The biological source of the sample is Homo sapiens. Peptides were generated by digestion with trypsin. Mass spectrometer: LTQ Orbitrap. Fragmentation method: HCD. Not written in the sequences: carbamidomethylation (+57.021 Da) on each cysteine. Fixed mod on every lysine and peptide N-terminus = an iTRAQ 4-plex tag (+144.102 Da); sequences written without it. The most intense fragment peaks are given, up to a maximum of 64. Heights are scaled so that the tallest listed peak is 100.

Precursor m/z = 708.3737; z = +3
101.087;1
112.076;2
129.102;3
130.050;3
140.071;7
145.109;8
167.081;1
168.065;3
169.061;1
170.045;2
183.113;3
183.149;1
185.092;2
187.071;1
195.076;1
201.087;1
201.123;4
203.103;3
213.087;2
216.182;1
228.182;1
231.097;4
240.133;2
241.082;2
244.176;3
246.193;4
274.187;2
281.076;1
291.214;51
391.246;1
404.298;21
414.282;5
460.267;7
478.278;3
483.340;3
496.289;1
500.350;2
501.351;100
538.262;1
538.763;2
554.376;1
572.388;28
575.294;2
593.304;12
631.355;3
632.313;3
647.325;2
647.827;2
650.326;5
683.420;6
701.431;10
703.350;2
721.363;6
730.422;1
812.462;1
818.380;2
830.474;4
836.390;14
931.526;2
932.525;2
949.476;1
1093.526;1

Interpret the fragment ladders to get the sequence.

Taking the precursor at m/z 708.3737 with its charge of 3+, we get a neutral mass of 2122.099 Da.

y series from the C-terminal end, starting value H2O + H+ (19.018):
y1 291.214: +272.196 = K(+144.10)
y2 404.298: +113.084 = L/I
y3 501.351: +97.053 = P
y4 572.388: +71.037 = A
y5 701.431: +129.043 = E
y6 830.474: +129.043 = E
y7 931.526: +101.052 = T
End of the y ladder to MH+: 1191.58 = a stretch of undetermined residues

b ions read from the N-terminal end; the starting point is a proton (1.007):
b1 244.176: +243.169 = V with the terminal +144.10
b2 391.246: +147.070 = F
b3 478.278: +87.032 = S
b4 593.304: +115.026 = tentatively D
b5 650.326: +57.022 = G
b6 721.363: +71.037 = A
b7 836.390: +115.027 = D
b8 949.476: +113.086 = L/I
b10 1093.526: +144.050 = perhaps G + S (order unknown)

b 1093.526 plus y 931.526 differs from the neutral mass plus two protons by 99.06 = V

That gives VFS[115.026 Da]GADL[144.050 Da]VTEEAPLK; these steps do not settle the rest. I and L are not distinguished.

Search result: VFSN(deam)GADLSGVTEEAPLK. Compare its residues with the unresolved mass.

115.026: N(deam), 115.027 by calculation
144.050: SG, 144.053 by calculation
Its calculated mass is 2122.104 Da, and the precursor gives 2122.099.

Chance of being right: 99%
Peak assignments:
y3 501.35
y1 291.21
y4 572.39
y2 404.30
b7 836.39
b4 593.30
y5 701.43
cleaved tag 145.11
b3-H2O 460.27
b6 721.36
y5-H2O 683.42
b5 650.33
int. TE 231.10
int. LS 201.12
y6 830.47
int. TE-CO 203.10
b5-H2O 632.31
b1 244.18
b3 478.28
y3-H2O 483.34
int. LS-H2O 183.11
int. TE-H2O 213.09
b6-H2O 703.35
y1-NH3 274.19
b7-H2O 818.38
y7 iso1 932.53
y7 931.53
b4-H2O 575.29
a1 216.18
y6-H2O 812.46
int. AD 187.07
b2 391.25
b8 949.48
y4-H2O 554.38
b10 1093.53
int. EA 201.09